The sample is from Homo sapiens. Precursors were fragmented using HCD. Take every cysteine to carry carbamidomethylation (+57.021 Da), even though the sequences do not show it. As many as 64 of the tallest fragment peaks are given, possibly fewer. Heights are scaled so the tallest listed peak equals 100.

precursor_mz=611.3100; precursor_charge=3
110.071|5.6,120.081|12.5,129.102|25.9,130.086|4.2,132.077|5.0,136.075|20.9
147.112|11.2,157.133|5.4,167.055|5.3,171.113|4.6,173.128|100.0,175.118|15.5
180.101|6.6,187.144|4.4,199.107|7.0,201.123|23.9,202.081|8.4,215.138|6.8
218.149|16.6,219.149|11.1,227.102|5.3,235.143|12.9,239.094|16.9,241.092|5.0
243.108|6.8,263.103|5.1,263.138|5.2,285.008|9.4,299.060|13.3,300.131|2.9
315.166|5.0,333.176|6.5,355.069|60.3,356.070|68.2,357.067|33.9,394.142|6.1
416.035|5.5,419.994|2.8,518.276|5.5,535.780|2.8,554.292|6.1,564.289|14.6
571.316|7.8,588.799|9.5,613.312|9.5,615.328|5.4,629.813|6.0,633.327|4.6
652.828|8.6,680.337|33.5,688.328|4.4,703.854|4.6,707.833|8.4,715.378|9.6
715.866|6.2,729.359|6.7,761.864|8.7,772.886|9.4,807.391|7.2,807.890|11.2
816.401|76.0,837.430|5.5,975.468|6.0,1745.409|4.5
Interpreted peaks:
* 147.112 = y1 +K
* 218.149 = y2 +A
* 333.176 = y3 +D
* 615.328 = y11^2+
* 715.378 = y13^2+ +AE
* 772.886 = y14^2+ +D
* 816.401 = y15^2+ +S
* 201.123 = b2 +SI
* 807.890 = b15^2+
* 129.102 = y1-H2O
* 130.086 = y1-NH3
* 315.166 = y3-H2O
* 807.391 = y15-H2O^2+
* 173.128 = a2
Rank 1: SISDAEQRGENALKDAK (confidence 90%)
Modifications: none; Calculated monoisotopic mass: 1830.9072 Da; Error: +0.5 ppm; Species: Homo sapiens